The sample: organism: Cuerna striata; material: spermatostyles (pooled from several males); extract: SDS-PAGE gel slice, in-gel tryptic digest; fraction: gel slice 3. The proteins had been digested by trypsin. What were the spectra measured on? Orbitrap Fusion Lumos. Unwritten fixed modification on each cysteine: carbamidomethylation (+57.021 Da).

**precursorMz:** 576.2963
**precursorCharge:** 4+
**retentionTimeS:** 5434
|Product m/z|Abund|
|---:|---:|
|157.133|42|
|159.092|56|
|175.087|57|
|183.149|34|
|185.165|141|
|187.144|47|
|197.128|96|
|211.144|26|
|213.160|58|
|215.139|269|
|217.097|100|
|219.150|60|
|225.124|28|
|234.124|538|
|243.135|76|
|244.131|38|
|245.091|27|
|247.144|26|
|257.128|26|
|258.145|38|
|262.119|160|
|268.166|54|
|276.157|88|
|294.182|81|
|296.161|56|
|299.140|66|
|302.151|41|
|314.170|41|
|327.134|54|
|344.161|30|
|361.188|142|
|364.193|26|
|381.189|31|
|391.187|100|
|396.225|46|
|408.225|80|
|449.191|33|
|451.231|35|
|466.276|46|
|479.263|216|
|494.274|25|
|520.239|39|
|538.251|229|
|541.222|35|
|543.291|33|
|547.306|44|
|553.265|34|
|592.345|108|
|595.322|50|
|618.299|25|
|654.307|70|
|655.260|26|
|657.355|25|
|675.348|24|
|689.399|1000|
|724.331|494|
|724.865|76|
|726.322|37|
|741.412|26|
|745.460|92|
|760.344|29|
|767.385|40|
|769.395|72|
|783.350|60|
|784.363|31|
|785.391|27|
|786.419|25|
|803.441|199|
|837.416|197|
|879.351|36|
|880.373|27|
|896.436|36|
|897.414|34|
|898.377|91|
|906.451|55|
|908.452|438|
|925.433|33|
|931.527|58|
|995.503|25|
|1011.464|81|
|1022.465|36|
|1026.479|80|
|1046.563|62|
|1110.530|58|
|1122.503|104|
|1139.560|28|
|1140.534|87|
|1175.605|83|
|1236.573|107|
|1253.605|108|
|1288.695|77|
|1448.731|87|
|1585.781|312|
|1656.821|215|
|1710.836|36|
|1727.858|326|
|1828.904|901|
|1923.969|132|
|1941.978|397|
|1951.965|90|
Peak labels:
PL-CO internal	183.149
VL-CO internal	185.165
LT-CO internal	187.144
LT-H2O internal	197.128
PL internal	211.144
VL internal	213.160
LT internal	215.139
FV-CO internal	219.150
a2+	234.124
DK internal	244.131
b2-NH3+	245.091
FV internal	247.144
b2+	262.119
y2+	294.182
b3-NH3+	344.161
b3+	361.188
TAAH internal	381.189
NPLA internal	396.225
y3+	408.225
y8++	466.276
y4+	479.263
PLANF internal	543.291
y5+	592.345
y6+	689.399
y12++	724.865
y7-NH3+	786.419
y7+	803.441
y16-NH3++	906.451
y9+	1046.563
y10+	1175.605
y11+	1288.695
y12+	1448.731
y13+	1585.781
y14+	1656.821
b15+	1710.836
y15+	1727.858
y16+	1828.904
y17-H2O+	1923.969
y17+	1941.978
Best hit: NFVLTAAHCIEDKNPLANFK - secure, 99%
Modified residues: only the fixed ones
Elemental formula: C103H160N28O30S
Calculated mass: 2301.1576 Da
Error: -0.6 ppm
Share of listed intensity explained: 59%
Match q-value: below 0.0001
Protein: Peptidase S1 domain-containing protein (g.23598, A0A1B6G9F8)
Order not shown by the fragments: N1-F2, F19-K20
Likely co-fragmented peptide: EIALWFDEK (2+, m/z 575.79): b2+ 243.135, y2+ 276.157, b3+ 314.170, y4+ 538.251, y5+ 724.331, y6+ 837.416, y7+ 908.452